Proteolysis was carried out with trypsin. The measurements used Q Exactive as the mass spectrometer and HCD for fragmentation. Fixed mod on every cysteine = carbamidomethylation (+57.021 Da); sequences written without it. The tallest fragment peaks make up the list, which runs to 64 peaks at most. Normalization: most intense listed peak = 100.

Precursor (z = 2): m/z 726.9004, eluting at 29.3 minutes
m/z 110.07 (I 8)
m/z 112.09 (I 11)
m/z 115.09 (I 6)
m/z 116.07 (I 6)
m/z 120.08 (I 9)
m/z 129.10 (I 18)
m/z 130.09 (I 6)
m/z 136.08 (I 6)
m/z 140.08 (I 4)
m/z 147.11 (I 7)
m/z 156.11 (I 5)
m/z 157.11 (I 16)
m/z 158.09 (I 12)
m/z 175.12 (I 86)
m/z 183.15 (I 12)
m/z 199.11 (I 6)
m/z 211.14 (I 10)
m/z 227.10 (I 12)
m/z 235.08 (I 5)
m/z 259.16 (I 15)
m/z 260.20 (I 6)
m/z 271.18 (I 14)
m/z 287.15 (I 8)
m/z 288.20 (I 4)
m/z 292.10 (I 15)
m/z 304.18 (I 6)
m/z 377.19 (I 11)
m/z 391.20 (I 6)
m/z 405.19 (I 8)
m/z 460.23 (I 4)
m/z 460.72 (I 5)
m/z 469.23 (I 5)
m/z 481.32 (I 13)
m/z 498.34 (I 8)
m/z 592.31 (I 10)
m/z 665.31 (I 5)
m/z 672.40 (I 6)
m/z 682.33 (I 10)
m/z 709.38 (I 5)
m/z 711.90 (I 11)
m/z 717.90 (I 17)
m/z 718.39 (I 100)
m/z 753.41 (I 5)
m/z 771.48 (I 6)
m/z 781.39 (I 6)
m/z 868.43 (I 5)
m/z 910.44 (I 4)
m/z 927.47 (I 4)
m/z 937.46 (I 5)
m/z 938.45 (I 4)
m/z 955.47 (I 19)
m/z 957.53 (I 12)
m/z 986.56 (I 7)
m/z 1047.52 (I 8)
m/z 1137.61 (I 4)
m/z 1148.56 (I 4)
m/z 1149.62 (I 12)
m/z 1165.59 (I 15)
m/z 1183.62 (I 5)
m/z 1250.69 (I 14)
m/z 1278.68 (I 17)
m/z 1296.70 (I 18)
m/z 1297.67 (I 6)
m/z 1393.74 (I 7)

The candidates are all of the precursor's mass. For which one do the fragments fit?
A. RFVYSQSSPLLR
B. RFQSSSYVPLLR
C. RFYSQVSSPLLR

Candidate C. Ion matches (b and y): 13 for A, 9 for B and 16 for C.

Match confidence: high
Annotation: y1 (175.12) | y2 (288.20) | y4 (498.34) | y6 (672.40) | y7 (771.48) | y9 (986.56) | y10 (1149.62) | y11 (1296.70) | b2 (304.18) | b5 (682.33) | b6 (781.39) | b6 2+ (391.20) | b7 (868.43) | b8 (955.47) | b10 (1165.59) | b11 (1278.68) | y1-H2O (157.11) | y1-NH3 (158.09) | y2-NH3 (271.18) | y4-NH3 (481.32) | b2-NH3 (287.15) | b5-NH3 (665.31) | b8-H2O (937.46) | b8-NH3 (938.45) | b8-H2O 2+ (469.23) | b10-NH3 (1148.56) | a6 (753.41) | a8 (927.47) | a10 (1137.61) | a11 (1250.69) | prec-H2O 2+ (717.90) | prec-NH3 2+ (718.39) | internal-PL-CO (183.15) | internal-PL (211.14) | Imm-R-NH3 (112.09) | Imm-F (120.08) | Imm-Y (136.08)